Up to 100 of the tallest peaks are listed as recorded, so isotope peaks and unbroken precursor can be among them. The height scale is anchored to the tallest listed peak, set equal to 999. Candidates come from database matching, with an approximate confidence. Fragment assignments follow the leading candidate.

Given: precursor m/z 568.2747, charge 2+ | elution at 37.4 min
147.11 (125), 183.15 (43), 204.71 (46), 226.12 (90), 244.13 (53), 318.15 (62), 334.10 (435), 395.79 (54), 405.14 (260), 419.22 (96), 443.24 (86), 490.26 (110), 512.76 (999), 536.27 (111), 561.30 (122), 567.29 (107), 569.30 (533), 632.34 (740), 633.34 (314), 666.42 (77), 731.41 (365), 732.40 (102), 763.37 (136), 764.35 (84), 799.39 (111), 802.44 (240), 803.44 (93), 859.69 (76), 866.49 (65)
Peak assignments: [(147.11, "y1"), (419.22, "y5"), (490.26, "y6"), (561.30, "y7"), (632.34, "y8"), (731.41, "y9"), (802.44, "y10"), (334.10, "b3"), (405.14, "b4"), (536.27, "precursor-CH4SO 2+"), (318.15, "int(M[+15.9949]AV)"), (633.34, "y8 13C"), (732.40, "y9 13C")]
Peptide call: ADM[+15.9949]AVAAAGAGSK
Confidence: 99%
Modified residues: oxidation on M3; Elemental formula: C45H78N14O18S; Monoisotopic mass: 1134.5339 Da; Bond coverage: 7 of 12; Protein match: Polyhydroxyalkanoic acid system protein (Bd3312, Q6MI58); Measured neutral mass: 1134.535 Da

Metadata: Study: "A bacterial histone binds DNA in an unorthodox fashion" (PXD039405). Conditions of this sample: organism: Bdellovibrio bacteriovorus; material: cells; extract: whole cell extract; method: Q Exactive, HCD, 120 min gradient. The peptides result from digestion with trypsin. MS2 fragmentation method: HCD.